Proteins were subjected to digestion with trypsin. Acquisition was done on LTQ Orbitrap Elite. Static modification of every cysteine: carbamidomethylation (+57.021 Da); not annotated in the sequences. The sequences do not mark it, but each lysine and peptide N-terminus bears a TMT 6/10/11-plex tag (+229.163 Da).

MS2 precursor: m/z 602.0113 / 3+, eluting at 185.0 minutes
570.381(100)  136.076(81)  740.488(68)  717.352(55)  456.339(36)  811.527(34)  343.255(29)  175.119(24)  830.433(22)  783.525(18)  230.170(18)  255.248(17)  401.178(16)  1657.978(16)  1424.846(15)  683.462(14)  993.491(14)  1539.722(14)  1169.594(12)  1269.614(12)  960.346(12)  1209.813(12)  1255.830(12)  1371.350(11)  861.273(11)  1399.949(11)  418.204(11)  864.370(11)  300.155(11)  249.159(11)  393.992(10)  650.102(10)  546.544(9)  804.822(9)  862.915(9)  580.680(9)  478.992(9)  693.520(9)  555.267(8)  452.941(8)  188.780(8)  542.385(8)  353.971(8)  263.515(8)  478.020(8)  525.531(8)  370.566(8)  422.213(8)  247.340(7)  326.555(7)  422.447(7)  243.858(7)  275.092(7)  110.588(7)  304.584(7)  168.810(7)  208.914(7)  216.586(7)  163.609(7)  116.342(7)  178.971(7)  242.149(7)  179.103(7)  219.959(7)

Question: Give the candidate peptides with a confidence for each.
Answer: LLNLGAYIDAIQDR
Chance of being right: 0.99

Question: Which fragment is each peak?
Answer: 570.381 = b3 | 136.076 = imm Y | 740.488 = b5 | 717.352 = y6 | 456.339 = b2 | 811.527 = b6 | 343.255 = b1 | 175.119 = y1 | 830.433 = y7 | 783.525 = a6 | 230.170 = intact tag | 401.178 = y3-NH3 | 683.462 = b4 | 993.491 = y8 | 418.204 = y3 | 300.155 = internal-IDA | 542.385 = a3 | 242.149 = internal-IQ